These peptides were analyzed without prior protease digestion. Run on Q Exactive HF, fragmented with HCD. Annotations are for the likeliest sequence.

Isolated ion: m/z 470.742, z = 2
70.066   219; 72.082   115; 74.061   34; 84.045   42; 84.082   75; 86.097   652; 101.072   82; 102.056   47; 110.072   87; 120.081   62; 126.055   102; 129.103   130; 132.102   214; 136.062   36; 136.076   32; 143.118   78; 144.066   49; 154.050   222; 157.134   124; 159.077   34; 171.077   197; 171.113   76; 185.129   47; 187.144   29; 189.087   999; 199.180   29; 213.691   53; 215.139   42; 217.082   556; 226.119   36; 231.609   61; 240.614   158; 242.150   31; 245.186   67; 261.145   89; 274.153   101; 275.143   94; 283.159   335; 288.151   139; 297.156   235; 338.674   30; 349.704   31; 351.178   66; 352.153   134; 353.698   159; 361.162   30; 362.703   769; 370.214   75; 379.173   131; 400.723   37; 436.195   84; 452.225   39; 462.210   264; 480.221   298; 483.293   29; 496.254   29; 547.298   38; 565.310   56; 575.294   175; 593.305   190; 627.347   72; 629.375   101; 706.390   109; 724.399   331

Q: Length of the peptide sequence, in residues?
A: Length: 9 residues.

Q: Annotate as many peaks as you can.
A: {"y(1) +L": 132.102, "y(2) +I": 245.186, "y(4) +HT": 483.293, "y(4)++": 242.150, "y(6) +GS": 627.347, "y(7) +P": 724.399, "y(7)++": 362.703, "b(2) +SE": 217.082, "y(7)-H2O": 706.390, "y(7)-H2O++": 353.698, "a(2)": 189.087, "int TI-CO": 187.144, "int TI": 215.139, "int PGSH": 379.173, "int PGSHT": 480.221, "int PGSHTI": 593.305, "immonium P": 70.066, "immonium T": 74.061, "immonium E-H2O": 84.045, "immonium L/I": 86.097, "immonium E": 102.056, "immonium H": 110.072}

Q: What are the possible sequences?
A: SEPGSHTIL
Reliability: near certain, 98%